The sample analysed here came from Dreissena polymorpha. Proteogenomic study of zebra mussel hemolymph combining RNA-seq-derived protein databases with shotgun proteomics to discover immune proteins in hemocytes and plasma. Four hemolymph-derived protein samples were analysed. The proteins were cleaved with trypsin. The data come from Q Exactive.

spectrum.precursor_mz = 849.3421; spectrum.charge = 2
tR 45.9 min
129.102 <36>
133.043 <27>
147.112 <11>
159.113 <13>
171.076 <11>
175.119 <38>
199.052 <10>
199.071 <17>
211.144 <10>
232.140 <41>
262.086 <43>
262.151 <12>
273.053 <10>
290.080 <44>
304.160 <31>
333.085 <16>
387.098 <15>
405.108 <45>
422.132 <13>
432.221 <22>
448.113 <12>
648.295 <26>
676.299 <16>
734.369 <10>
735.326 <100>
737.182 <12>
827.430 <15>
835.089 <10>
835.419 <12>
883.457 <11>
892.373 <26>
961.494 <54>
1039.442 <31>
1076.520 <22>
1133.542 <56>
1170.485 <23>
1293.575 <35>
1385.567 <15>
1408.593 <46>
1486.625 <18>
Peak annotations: 175.119 [y1], 232.140 [y2], 432.221 [y4], 648.295 [y6], 735.326 [y7], 961.494 [y9], 1076.520 [y10], 1133.542 [y11], 1293.575 [y12], 1408.593 [y13], 290.080 [b2], 405.108 [b3], 737.182 [b6], 387.098 [b3-18], 133.043 [a1], 262.086 [a2], 333.085 [internal DC(cam)G], 448.113 [internal DC(cam)GD]
First choice: C(cam)EDC(cam)GDLLSSEAEGR (near certain, 99%)
Elemental formula: C64H104N20O30S2 | Monoisotopic mass: 1696.6669 Da | Error: +1.6 ppm | Intensity explained: 64% | Backbone bonds with an ion: 10 of 14 | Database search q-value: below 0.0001 | Organism: Dreissena polymorpha | Measured neutral mass: 1696.670 Da
Likely interfering peptide: IPTSQMFSEGNGGESR (2+, m/z 848.89): 211.144 [b2], 262.151 [y2], 676.299 [y7], 892.373 [y9], 1039.442 [y10], 1170.485 [y11], 1385.567 [y13], 1486.625 [y14]